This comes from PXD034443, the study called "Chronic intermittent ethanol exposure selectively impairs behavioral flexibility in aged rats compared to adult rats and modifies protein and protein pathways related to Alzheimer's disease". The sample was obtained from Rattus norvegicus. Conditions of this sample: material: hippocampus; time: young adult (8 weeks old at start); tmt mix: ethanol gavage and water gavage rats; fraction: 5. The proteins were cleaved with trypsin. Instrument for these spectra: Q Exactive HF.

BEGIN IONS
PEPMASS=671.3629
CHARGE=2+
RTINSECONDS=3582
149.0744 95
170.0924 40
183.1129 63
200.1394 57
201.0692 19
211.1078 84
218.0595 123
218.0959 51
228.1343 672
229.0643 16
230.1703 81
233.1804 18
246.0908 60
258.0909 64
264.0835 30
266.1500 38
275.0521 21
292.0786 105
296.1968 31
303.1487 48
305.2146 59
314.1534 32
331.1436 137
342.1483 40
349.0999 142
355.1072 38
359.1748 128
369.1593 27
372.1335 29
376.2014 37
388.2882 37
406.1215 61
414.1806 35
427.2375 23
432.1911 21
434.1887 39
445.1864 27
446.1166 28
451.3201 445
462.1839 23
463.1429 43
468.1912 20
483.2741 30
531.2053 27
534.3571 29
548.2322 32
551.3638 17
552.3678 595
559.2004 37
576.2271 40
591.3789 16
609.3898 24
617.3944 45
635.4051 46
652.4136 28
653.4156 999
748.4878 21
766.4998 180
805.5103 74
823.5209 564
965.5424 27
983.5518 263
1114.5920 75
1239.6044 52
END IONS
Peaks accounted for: 200.1394 [a(2)] | 211.1078 [b(2)-NH3] | 218.0595 [int(C[Carbamidomethyl]G)] | 218.0959 [int(NM-CO)] | 228.1343 [b(2)] | 246.0908 [int(NM)] | 264.0835 [int(MC[Carbamidomethyl]-CO)] | 292.0786 [int(MC[Carbamidomethyl])] | 305.2146 [intact tag] | 331.1436 [int(C[Carbamidomethyl]GL)] | 342.1483 [b(3)-NH3] | 349.0999 [int(MC[Carbamidomethyl]G)] | 359.1748 [b(3)] | 406.1215 [int(NMC[Carbamidomethyl])] | 432.1911 [int(C[Carbamidomethyl]GLT)] | 451.3201 [y(1)] | 462.1839 [int(MC[Carbamidomethyl]GL)] | 463.1429 [int(NMC[Carbamidomethyl]G)] | 483.2741 [y(6)-H2O^2] | 534.3571 [y(2)-H2O] | 548.2322 [a(5)] | 552.3678 [y(2)] | 559.2004 [b(5)-NH3] | 576.2271 [b(5)] | 635.4051 [y(3)-H2O] | 653.4156 [y(3)] | 748.4878 [y(4)-H2O] | 766.4998 [y(4)] | 805.5103 [y(5)-H2O] | 823.5209 [y(5)] | 965.5424 [y(6)-H2O] | 983.5518 [y(6)] | 1114.5920 [y(7)]
Likeliest peptide: INMC[Carbamidomethyl]GLTTK[TMTpro], probability 99%
Modifications: carbamidomethylation on C4 and a TMTpro tag on K9
Theoretical neutral mass: 1340.7117 Da
Error: -0.3 ppm
Share of listed intensity explained: 83%
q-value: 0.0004
Protein match: Aspartate aminotransferase, cytoplasmic (Got1, P13221)
Protein positions: 388-396